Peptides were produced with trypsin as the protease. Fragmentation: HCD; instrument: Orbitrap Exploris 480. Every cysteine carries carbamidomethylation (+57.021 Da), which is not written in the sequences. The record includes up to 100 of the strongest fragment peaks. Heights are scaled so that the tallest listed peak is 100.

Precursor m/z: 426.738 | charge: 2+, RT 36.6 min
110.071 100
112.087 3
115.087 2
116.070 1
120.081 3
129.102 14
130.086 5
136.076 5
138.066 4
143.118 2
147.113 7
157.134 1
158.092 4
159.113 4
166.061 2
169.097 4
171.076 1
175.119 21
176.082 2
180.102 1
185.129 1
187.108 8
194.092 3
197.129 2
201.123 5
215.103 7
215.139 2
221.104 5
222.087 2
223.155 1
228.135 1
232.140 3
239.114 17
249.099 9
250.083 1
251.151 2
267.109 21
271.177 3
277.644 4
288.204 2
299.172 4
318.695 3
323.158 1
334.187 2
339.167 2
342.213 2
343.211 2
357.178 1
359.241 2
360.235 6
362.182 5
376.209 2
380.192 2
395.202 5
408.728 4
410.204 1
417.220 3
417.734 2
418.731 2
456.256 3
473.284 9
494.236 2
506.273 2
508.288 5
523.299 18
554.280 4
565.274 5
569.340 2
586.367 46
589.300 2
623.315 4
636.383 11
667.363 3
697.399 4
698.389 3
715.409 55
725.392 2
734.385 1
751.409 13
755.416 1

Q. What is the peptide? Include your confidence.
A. HELNALR - firm, 99%

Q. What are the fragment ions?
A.
- 110.07: Imm-H
- 112.09: Imm-R-NH3
- 157.13: AL-CO internal
- 158.09: y1-NH3
- 175.12: y1
- 185.13: AL internal
- 228.14: LN internal
- 239.11: a2
- 249.10: b2-H2O
- 267.11: b2
- 271.18: y2-NH3
- 288.20: y2
- 299.17: LNA internal
- 339.17: ELN-H2O internal
- 342.21: y3-NH3
- 357.18: ELN internal
- 359.24: y3
- 362.18: b3-H2O
- 380.19: b3
- 417.73: p-H2O++
- 456.26: y4-NH3
- 473.28: y4
- 494.24: b4
- 565.27: b5
- 569.34: y5-NH3
- 586.37: y5
- 697.40: y6-H2O
- 698.39: y6-NH3
- 715.41: y6